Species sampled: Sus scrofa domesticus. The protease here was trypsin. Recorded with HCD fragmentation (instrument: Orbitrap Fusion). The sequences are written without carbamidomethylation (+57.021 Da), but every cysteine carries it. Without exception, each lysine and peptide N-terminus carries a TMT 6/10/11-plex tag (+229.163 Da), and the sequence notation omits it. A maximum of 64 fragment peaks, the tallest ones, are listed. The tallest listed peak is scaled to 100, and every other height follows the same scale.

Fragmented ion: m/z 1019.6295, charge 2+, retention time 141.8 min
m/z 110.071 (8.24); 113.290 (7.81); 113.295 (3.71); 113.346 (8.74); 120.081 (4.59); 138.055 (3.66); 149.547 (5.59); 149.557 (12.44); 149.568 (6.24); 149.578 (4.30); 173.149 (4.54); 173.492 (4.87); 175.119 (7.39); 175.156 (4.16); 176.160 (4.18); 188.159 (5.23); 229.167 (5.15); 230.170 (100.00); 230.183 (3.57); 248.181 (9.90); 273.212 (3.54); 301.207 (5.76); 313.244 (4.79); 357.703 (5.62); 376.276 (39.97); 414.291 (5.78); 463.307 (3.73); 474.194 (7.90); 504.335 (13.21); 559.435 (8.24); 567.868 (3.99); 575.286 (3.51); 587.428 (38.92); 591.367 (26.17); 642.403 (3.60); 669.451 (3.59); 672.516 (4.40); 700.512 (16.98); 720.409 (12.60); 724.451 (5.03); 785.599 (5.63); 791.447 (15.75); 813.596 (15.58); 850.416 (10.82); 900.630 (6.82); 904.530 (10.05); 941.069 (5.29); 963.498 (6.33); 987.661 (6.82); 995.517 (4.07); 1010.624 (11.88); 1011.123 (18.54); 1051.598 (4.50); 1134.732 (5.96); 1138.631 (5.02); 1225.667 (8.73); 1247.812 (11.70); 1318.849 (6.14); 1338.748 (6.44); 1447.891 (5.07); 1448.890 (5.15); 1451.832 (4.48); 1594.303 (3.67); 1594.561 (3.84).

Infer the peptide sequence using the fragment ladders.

For the precursor at m/z 1019.6295 in charge state 2+, the neutral mass is 2037.244 Da.

The y series is read from the C-terminus and starts from water plus a proton (19.018):
y1 376.276: +357.258 = K(+229.16)
y2 504.335: +128.059 = Q
y3 591.367: +87.032 = S
y4 720.409: +129.042 = E
y5 791.447: +71.038 = A
y6 904.530: +113.083 = L/I
y7 1051.598: +147.068 = F
y8 1138.631: +87.033 = S
y9 1225.667: +87.036 = S
y10 1338.748: +113.081 = L/I
y11 1451.832: +113.084 = L/I
Subtract the last y ion from the whole peptide (MH+): 586.42 = K(+229.16) with the terminal +229.16

In the b series, reading runs from the N-terminus and begins at a proton (1.007):
b1 587.428: +586.421 = K(+229.16) with the terminal +229.16
b2 700.512: +113.084 = L/I
b3 813.596: +113.084 = L/I
b4 900.630: +87.034 = S
b5 987.661: +87.031 = S
b6 1134.732: +147.071 = F
b7 1247.812: +113.080 = L/I
b8 1318.849: +71.037 = A
b9 1447.891: +129.042 = E
End of the b ladder to MH+ - H2O: 572.35 = a stretch of undetermined residues

Result: KLLSSFLAESQK, 2037.244 Da (calculated). The ladders do not distinguish L from I.

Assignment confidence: 99%
Ion assignments: {"120.081": "imm F", "230.170": "tag ion", "376.276": "y1", "504.335": "y2", "559.435": "a1", "567.868": "b6^2+", "587.428": "b1", "591.367": "y3", "672.516": "a2", "700.512": "b2", "720.409": "y4", "724.451": "b9^2+", "785.599": "a3", "791.447": "y5", "813.596": "b3", "900.630": "b4", "904.530": "y6", "987.661": "b5", "1010.624": "precursor-H2O^2+", "1011.123": "precursor-NH3^2+", "1051.598": "y7", "1134.732": "b6", "1138.631": "y8", "1225.667": "y9", "1247.812": "b7", "1318.849": "b8", "1338.748": "y10", "1447.891": "b9", "1448.890": "b9 M+1", "1451.832": "y11"}